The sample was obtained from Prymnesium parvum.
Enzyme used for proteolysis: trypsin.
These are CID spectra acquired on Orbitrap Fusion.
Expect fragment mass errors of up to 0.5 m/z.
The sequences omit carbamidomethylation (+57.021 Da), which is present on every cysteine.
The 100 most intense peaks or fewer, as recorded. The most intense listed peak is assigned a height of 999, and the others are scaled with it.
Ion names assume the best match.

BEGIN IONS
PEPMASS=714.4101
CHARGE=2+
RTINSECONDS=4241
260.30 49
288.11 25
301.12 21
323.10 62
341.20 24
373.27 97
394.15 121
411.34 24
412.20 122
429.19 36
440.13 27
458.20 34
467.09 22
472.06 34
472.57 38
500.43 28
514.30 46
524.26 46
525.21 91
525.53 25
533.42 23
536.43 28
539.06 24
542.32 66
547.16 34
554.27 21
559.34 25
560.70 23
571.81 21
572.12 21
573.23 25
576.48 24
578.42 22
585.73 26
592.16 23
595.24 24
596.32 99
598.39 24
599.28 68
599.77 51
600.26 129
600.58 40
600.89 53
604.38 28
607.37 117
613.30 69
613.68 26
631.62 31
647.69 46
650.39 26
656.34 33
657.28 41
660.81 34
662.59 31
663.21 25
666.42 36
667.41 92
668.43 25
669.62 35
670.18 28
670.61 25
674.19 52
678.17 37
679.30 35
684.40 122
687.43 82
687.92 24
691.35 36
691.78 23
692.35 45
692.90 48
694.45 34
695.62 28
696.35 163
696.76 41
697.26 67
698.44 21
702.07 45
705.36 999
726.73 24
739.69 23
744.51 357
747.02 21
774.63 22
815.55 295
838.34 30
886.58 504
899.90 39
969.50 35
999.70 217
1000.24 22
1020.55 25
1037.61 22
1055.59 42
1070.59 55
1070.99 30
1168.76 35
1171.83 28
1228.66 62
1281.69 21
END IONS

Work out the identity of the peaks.
260.30  y2
373.27  y3
687.43  y6
744.51  y7
815.55  y8
886.58  y9
999.70  y10
1070.59  y11
1228.66  y13
429.19  b5
542.32  b6
613.30  b7
684.40  b8
1055.59  b12
1168.76  b13
1281.69  b14
341.20  b4-NH3
412.20  b5-NH3
524.26  b6-H2O
525.21  b6-NH3
596.32  b7-NH3
666.42  b8-H2O
667.41  b8-NH3
1037.61  b12-H2O
514.30  a6
705.36  precursor-H2O^2
668.43  b8-NH3 13C

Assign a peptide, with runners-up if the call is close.
- QAGTALAAGNTVLLK, very strong, 99%

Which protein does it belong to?
Aldehyde dehydrogenase domain-containing protein (AB1Y20_019788, A0AB34JST0), residues 163 to 177.

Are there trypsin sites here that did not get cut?
No, none.

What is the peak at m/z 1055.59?
m/z 1055.59 is assigned as b12, that is, the first 12 residues (QAGTALAAGNTV), charge 1+.